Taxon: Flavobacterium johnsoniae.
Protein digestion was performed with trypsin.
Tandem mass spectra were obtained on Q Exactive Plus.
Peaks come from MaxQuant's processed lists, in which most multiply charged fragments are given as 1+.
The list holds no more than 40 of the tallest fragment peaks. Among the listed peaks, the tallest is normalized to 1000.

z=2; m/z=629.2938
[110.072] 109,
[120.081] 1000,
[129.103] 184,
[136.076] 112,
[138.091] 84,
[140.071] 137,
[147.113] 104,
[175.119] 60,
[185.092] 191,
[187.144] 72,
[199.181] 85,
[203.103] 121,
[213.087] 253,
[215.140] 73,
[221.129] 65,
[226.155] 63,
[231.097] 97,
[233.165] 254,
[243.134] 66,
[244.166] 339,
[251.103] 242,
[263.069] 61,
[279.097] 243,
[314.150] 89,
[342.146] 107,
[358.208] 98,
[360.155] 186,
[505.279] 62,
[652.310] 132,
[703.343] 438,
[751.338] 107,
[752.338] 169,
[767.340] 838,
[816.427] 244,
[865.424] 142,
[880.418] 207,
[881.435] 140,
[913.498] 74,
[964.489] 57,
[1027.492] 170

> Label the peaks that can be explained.
m/z 120.081: immonium F
m/z 129.103: y1-H2O
m/z 147.113: y1
m/z 203.103: a2
m/z 213.087: b2-H2O
m/z 226.155: y2-H2O
m/z 231.097: b2
m/z 244.166: y2
m/z 263.069: internal DM(+15.99)
m/z 358.208: y3
m/z 360.155: b3-H2O
m/z 505.279: y4
m/z 652.310: y5
m/z 703.343: y6-CH4SO
m/z 767.340: y6
m/z 816.427: y7-CH4SO
m/z 880.418: y7
m/z 1027.492: y8

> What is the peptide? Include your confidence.
ETFIDM(+15.99)FNPK
ID confidence: 0.99

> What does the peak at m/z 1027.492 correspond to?
Peak m/z 1027.492 -> y8: the last 8 residues (FIDMFNPK), charge 1+.

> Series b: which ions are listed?
b2.

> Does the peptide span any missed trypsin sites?
No missed sites.